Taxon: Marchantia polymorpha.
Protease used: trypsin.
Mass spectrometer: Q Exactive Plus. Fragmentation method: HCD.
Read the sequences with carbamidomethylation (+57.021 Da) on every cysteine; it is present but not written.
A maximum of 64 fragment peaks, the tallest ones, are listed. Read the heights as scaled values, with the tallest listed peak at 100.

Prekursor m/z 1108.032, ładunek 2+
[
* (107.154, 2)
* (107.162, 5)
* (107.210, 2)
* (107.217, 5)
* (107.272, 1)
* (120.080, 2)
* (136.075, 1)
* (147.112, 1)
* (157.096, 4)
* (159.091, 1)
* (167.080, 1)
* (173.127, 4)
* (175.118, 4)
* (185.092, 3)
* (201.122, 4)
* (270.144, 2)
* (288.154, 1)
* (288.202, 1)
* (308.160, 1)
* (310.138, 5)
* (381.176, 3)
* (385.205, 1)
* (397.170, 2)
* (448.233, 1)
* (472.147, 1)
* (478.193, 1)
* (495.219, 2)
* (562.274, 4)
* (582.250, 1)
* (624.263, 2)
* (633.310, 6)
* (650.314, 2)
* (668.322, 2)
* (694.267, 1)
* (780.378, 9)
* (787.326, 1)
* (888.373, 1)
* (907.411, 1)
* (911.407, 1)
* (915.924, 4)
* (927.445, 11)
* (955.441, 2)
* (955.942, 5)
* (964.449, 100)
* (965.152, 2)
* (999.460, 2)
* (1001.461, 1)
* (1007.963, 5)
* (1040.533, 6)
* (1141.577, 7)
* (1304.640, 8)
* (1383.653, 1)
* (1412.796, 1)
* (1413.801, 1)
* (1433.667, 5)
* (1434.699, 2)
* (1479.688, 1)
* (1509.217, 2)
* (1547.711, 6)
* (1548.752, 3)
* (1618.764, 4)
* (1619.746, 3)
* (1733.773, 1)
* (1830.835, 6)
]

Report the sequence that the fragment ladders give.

The neutral mass calculated from the precursor m/z 1108.032 and charge 2+ is 2214.049 Da.

y ions read from the C-terminal end; the starting point is water plus a proton (19.018):
y1 175.118: +156.100 = R
y2 288.202: +113.084 = L/I
y3 448.233: +160.031 = C(+57.02)
y4 562.274: +114.041 = N
y5 633.310: +71.036 = A
y6 780.378: +147.068 = F
y7 927.445: +147.067 = F
y8 1040.533: +113.088 = L/I
y9 1141.577: +101.044 = T
y10 1304.640: +163.063 = Y
y11 1433.667: +129.027 = E
y12 1547.711: +114.044 = N
y13 1618.764: +71.053 = A
y14 1733.773: +115.009 = D
y15 1830.835: +97.062 = P
Delta mass, final y ion to intact peptide (MH+): 384.22 = an unassigned stretch

Beginning at a proton (1.007), read the b ions from the N-terminus:
b2 201.122: +200.115 = perhaps L/I + S, or T + V (order unknown)
b3 288.154: +87.032 = S
b4 385.205: +97.051 = P
b(n) 668.322: +283.117 = perhaps P + W (order unknown)
b(n) 911.407: +243.085 = perhaps D + Q, or E + N, or G + W (order unknown)

What the steps support is <200.115>SPPDANEYTLFFANCLR; they leave the rest open. L = Leu or Ile.

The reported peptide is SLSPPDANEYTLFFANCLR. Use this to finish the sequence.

200.115: SL, 200.116 by calculation
Total: 2214.042 Da calculated, 2214.049 Da from the precursor.

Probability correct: 99%
What each peak is: [(175.118, "y1"), (288.202, "y2"), (448.233, "y3"), (562.274, "y4"), (633.310, "y5"), (780.378, "y6"), (927.445, "y7"), (1040.533, "y8"), (1141.577, "y9"), (1304.640, "y10"), (1433.667, "y11"), (1547.711, "y12"), (1618.764, "y13"), (1733.773, "y14"), (1830.835, "y15"), (915.924, "y15 2+"), (964.449, "y16 2+"), (1007.963, "y17 2+"), (201.122, "b2"), (288.154, "b3"), (385.205, "b4"), (668.322, "b7"), (911.407, "b9"), (907.411, "y15-NH3 2+"), (955.441, "y16-H2O 2+"), (955.942, "y16-NH3 2+"), (999.460, "y17-NH3 2+"), (270.144, "b3-H2O"), (650.314, "b7-H2O"), (173.127, "a2"), (157.096, "SP-CO internal"), (167.080, "SP-H2O internal"), (185.092, "SP internal"), (310.138, "PPD internal"), (381.176, "PPDA internal"), (397.170, "SPPD internal"), (478.193, "ANEY internal"), (495.219, "PPDAN internal"), (624.263, "PPDANE internal"), (120.080, "immonium F"), (136.075, "immonium Y")]